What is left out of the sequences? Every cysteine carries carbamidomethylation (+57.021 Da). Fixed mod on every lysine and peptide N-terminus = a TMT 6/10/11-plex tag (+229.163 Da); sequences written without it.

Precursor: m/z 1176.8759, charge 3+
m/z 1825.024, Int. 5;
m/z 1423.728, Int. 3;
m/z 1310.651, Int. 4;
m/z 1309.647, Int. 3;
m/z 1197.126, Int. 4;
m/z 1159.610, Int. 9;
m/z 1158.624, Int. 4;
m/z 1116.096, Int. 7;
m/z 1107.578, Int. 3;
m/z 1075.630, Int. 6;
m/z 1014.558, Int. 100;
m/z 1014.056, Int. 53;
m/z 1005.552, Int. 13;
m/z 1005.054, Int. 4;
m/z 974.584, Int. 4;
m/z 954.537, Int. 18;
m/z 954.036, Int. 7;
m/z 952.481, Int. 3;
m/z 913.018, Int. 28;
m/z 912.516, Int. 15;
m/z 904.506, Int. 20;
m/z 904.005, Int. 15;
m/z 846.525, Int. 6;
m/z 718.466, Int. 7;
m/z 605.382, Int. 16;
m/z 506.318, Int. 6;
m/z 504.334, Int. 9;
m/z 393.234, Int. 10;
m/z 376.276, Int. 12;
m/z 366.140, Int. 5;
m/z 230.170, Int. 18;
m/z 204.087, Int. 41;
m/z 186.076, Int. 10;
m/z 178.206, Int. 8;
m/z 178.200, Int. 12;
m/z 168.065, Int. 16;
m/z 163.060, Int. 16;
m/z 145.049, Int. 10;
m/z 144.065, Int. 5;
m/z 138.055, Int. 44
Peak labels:
- 376.276: y(1)
- 504.334: y(2)
- 605.382: y(3)
- 718.466: y(4)
- 846.525: y(5)
- 974.584: y(6)
- 1075.630: y(7)
- 393.234: b(1)
- 506.318: b(2)
- 138.055: oxonium HexNAc fragment
- 144.065: oxonium HexNAc fragment
- 168.065: oxonium HexNAc-2H2O
- 186.076: oxonium HexNAc-H2O
- 204.087: oxonium HexNAc
- 366.140: oxonium HexHexNAc
- 912.516: Y0^2
- 1014.056: Y1^2
- 230.170: cleaved tag
- 913.018: Y0^2 M+1
- 1014.558: Y1^2 M+1
Match: YLN(HexNAc2Hex8)ETQQLTQK at M+2 (0.90)
Neutral mass: 3527.606 Da (M+2 peak) | Stretches of unproven order: N3-E4

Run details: The sample analysed here came from Mus musculus. Sample details: run type: fraction series; material: liver; genotype: Hlcs floxed; time: 24 h fasted; tmt mix: eGFP-injected control and iCre-injected Hlcs liver knockout; fraction: 2. Proteins were proteolysed with trypsin. How were the spectra acquired? On Orbitrap Fusion Lumos, using HCD.